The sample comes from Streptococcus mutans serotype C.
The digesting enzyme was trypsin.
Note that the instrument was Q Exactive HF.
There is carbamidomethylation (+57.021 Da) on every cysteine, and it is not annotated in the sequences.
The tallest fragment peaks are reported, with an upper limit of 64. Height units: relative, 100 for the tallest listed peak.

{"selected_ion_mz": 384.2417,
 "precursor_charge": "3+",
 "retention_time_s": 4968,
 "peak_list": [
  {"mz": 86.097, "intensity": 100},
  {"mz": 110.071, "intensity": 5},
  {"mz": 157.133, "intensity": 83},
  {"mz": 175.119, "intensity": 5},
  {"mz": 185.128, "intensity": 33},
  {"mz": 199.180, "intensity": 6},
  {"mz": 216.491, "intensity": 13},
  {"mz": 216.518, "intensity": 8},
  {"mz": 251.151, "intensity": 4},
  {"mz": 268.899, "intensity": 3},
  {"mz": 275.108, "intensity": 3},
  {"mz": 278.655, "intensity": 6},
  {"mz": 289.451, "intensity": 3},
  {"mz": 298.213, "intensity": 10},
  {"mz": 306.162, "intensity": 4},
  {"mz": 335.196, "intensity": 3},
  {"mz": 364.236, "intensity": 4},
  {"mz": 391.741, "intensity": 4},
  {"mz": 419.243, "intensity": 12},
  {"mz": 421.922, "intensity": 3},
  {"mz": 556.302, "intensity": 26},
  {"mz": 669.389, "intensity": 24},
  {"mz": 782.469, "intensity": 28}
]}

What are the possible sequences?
{"ALAILLHLMR": 0.99}

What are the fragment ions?
immonium L/I: 86.097
immonium H: 110.071
a2: 157.133
y1: 175.119
b2: 185.128
internal LH: 251.151
y4++: 278.655
internal LAI: 298.213
y2: 306.162
y5++: 335.196
internal LLH: 364.236
y6++: 391.741
y3: 419.243
y4: 556.302
y5: 669.389
y6: 782.469

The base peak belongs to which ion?
m/z 86.097 is due to immonium L/I, that is, the immonium ion of leucine or isoleucine.

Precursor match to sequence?
The m/z should be 384.2425 in theory, so the error is -2.0 ppm.

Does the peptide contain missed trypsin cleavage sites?
Zero missed sites.

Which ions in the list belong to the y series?
y1, y2, y3, y4, y5 and y6.